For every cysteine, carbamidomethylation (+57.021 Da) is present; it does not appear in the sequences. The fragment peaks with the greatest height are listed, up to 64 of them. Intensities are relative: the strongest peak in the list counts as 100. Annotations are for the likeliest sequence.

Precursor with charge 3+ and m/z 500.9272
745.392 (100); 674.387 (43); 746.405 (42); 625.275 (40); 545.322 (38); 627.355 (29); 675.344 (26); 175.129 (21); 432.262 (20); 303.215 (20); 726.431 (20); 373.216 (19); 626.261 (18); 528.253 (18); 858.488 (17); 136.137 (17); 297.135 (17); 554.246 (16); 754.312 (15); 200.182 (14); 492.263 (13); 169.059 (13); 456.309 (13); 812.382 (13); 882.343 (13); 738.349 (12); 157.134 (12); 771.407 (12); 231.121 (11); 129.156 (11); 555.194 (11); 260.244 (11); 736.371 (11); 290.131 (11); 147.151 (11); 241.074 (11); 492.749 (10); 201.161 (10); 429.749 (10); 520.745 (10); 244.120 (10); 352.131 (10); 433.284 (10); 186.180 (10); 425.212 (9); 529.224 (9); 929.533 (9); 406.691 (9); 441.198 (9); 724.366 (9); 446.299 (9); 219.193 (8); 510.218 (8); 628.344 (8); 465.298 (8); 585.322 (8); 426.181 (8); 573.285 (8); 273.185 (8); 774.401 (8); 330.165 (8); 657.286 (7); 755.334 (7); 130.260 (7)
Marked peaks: y6 745.392, y5 674.387, y6 isotope 746.405, b6-18 625.275, y4 545.322, y3 432.262, y2 303.215, y6(2+) 373.216, b6-17 626.261, y7 858.488, b2-17 169.059, b7-18 738.349, b5-17 555.194, y7(2+) 429.749, y8 929.533, y10-18(2+) 585.322
Candidate: QGQEEAIAELEKR - 99%
Monoisotopic mass: 1499.7580 Da; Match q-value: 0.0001; Order not fixed by the main ion series: Q1-E5, K12-R13

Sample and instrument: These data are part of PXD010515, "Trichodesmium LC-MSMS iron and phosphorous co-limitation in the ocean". The sample was sourced from Trichodesmium erythraeum IMS101. The protease used was trypsin. MS instrument: Orbitrap Fusion.